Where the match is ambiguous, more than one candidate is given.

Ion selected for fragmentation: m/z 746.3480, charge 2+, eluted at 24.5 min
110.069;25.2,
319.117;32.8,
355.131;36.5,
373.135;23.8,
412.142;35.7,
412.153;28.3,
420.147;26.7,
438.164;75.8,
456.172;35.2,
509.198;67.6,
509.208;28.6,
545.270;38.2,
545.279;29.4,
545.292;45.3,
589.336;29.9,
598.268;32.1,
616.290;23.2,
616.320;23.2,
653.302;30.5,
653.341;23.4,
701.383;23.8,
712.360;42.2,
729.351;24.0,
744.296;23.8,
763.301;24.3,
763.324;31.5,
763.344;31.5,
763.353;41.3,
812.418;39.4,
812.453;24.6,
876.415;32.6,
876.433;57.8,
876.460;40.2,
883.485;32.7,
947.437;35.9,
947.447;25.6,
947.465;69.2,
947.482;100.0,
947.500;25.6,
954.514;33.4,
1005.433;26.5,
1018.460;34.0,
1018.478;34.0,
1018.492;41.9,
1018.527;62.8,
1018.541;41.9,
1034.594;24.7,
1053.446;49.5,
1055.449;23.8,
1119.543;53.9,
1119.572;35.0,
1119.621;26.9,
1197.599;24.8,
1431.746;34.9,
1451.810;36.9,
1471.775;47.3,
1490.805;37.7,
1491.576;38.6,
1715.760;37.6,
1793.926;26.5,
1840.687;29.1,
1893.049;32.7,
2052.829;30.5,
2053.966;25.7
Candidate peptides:
  EDQTAALM[Oxidation]AHLFE [99%]
Molecular formula: C64H98N16O23S | Calculated mass: 1490.6711 Da | Explained intensity: 27% | Bonds covered: 8 of 12 | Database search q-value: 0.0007 | Order not fixed by the main ion series: E1-Q3, H10-L11, F12-E13
Peak assignments: 110.069 H immonium, 355.131 b3-H2O, 373.135 b3, 456.172 b4-H2O, 545.270 y4, 598.268 b6-H2O, 616.320 y5, 729.351 b7, 763.344 y6, 812.418 y7-CH4SO, 876.433 y7, 947.437 b9, 947.465 y8, 954.514 y9-CH4SO, 1018.492 y9, 1119.543 y10, 1197.599 b11

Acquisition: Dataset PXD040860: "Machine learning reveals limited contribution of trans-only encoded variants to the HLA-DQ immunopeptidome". Derived from Homo sapiens. Experimental condition: run type: fraction series; strain: IHW09013; material: HLA-homozygous B lymphoblastoid cells; medium: RPMI with 15% fetal bovine serum and sodium pyruvate; extract: HLA-DQ-bound peptides (SPVL3 antibody affinity eluate); fraction: RP-HPLC fraction 26. Protease digestion: not performed. Mass spectrometer used: TripleTOF 5600.